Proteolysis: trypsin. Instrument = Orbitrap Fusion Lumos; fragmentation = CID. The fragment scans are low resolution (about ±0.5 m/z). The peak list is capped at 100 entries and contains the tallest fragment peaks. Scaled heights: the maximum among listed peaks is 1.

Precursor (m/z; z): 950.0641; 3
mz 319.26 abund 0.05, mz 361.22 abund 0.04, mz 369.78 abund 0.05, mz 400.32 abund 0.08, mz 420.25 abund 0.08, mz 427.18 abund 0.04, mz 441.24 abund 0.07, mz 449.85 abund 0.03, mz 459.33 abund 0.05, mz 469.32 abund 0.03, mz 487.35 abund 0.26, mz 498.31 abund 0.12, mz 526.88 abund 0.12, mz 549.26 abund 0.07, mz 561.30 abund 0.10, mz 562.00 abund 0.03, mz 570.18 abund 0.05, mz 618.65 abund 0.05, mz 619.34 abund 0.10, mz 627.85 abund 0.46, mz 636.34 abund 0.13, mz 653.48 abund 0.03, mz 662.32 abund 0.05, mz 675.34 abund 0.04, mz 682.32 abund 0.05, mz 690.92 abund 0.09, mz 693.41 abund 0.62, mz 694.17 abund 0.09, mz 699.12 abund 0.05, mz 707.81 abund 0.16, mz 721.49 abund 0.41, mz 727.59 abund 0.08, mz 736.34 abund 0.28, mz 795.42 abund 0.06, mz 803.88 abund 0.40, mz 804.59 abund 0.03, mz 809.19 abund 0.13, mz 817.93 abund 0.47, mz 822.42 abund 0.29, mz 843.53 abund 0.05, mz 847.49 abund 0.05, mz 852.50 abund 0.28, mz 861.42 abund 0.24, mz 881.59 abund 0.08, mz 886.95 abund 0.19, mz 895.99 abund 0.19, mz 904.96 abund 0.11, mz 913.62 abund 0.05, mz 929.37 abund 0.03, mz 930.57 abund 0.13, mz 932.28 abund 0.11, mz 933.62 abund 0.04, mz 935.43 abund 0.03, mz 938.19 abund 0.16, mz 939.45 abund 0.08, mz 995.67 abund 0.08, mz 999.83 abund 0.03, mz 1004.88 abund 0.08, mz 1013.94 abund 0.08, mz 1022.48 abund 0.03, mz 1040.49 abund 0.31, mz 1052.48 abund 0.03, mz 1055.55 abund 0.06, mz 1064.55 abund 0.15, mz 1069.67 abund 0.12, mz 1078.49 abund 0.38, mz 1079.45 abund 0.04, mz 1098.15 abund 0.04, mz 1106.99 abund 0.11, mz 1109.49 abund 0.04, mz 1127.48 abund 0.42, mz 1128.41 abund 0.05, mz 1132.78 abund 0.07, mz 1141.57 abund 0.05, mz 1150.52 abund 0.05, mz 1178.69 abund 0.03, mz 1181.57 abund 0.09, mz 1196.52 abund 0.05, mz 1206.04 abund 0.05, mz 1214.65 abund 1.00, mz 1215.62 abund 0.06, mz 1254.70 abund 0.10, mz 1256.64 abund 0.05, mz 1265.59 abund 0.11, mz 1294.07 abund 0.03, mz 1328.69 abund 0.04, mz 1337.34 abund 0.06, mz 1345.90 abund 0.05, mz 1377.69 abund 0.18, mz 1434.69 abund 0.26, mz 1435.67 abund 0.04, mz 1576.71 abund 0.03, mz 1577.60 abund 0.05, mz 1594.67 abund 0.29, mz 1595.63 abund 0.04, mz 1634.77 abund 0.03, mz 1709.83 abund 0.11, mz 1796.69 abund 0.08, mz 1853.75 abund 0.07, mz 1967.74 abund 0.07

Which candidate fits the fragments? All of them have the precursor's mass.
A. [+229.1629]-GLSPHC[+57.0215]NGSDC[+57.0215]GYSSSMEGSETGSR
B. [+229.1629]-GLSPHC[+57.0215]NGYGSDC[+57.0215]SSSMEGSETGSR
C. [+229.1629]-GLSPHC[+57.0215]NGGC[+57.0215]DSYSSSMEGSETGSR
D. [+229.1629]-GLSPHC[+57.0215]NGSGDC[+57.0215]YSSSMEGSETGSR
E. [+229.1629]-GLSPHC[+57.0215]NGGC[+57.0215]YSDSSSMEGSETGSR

A; [+229.1629]-GLSPHC[+57.0215]NGSDC[+57.0215]GYSSSMEGSETGSR.

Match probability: 0.99
Peak identities: 319.26 -> y3 | 420.25 -> y4 | 549.26 -> y5 | 636.34 -> y6 | 693.41 -> y7 | 822.42 -> y8 | 1040.49 -> y10 | 1127.48 -> y11 | 1214.65 -> y12 | 1377.69 -> y13 | 1434.69 -> y14 | 1594.67 -> y15 | 1709.83 -> y16 | 1796.69 -> y17 | 1853.75 -> y18 | 1967.74 -> y19 | 1064.55 -> y20^2+ | 1181.57 -> y22^2+ | 400.32 -> b2 | 487.35 -> b3 | 721.49 -> b5 | 361.22 -> b5^2+ | 881.59 -> b6 | 441.24 -> b6^2+ | 995.67 -> b7 | 498.31 -> b7^2+ | 1052.48 -> b8 | 526.88 -> b8^2+ | 1254.70 -> b10 | 627.85 -> b10^2+ | 707.81 -> b11^2+ | 736.34 -> b12^2+ | 1634.77 -> b13 | 817.93 -> b13^2+ | 861.42 -> b14^2+ | 904.96 -> b15^2+ | 1013.94 -> b17^2+ | 1078.49 -> b18^2+ | 1106.99 -> b19^2+ | 1150.52 -> b20^2+ | 1265.59 -> b22^2+ | 1294.07 -> b23^2+ | 619.34 -> y6-NH3 | 675.34 -> y7-H2O | 935.43 -> y9-H2O | 1022.48 -> y10-H2O | 1109.49 -> y11-H2O | 1196.52 -> y12-H2O | 1577.60 -> y15-NH3 | 1055.55 -> y20-H2O^2+ | 469.32 -> b3-H2O | 852.50 -> b14-H2O^2+ | 895.99 -> b15-H2O^2+ | 939.45 -> b16-H2O^2+ | 1004.88 -> b17-H2O^2+ | 1069.67 -> b18-H2O^2+ | 1141.57 -> b20-H2O^2+ | 1206.04 -> b21-H2O^2+ | 1256.64 -> b22-H2O^2+ | 1328.69 -> b24-H2O^2+ | 459.33 -> a3 | 1128.41 -> y11 iso1 | 1215.62 -> y12 iso1 | 1435.67 -> y14 iso1 | 1595.63 -> y15 iso1